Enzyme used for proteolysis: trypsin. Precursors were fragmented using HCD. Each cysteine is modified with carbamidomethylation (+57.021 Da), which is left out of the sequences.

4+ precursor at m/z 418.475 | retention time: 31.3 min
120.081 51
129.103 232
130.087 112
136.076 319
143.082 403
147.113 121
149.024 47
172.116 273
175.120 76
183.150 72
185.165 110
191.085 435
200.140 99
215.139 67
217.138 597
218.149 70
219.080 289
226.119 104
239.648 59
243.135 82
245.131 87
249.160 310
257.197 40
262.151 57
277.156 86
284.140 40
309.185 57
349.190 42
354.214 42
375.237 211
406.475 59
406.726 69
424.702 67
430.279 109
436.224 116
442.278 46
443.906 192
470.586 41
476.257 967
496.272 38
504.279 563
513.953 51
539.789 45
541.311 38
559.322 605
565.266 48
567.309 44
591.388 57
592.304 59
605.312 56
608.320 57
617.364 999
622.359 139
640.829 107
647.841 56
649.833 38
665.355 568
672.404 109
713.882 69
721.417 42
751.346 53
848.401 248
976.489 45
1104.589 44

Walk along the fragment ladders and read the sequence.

Taking the precursor at m/z 418.475 with its charge of 4+, we get a neutral mass of 1669.871 Da.

y series from the C-terminal end, starting value H2O + H+ (19.018):
y1 147.113: +128.095 = K
y2 218.149: +71.036 = A
y3 349.190: +131.041 = M
y4 436.224: +87.034 = S
y5 565.266: +129.042 = E
y6 751.346: +186.080 = W
y7 848.401: +97.055 = P
y8 976.489: +128.088 = K
y9 1104.589: +128.100 = K
Interval from the last y ion to the full peptide (MH+): 566.29 = residues not identified by this step

Result: (566.29 Da)KKPWESMAK, incomplete where a mass is shown.

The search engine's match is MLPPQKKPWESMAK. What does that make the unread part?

566.29: MLPPQ, 566.289 by calculation
Total: 1669.868 Da calculated, 1669.871 Da from the precursor.

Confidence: firm, 99%
Peak identities: 147.113 (y1+ +K); 218.149 (y2+ +A); 349.190 (y3+ +M); 436.224 (y4+ +S); 565.266 (y5+ +E); 751.346 (y6+ +W); 848.401 (y7+ +P); 424.702 (y7++); 976.489 (y8+ +K); 1104.589 (y9+ +K); 665.355 (y11++ +PQ); 443.906 (y11+++); 713.882 (y12++ +P); 476.257 (y12+++); 513.953 (y13+++ +L); 245.131 (b2+ +ML); 129.103 (y1-H2O+); 130.087 (y1-NH3+); 200.140 (y2-H2O+); 608.320 (y10-NH3++); 217.138 (a2+); 354.214 (int. PQK)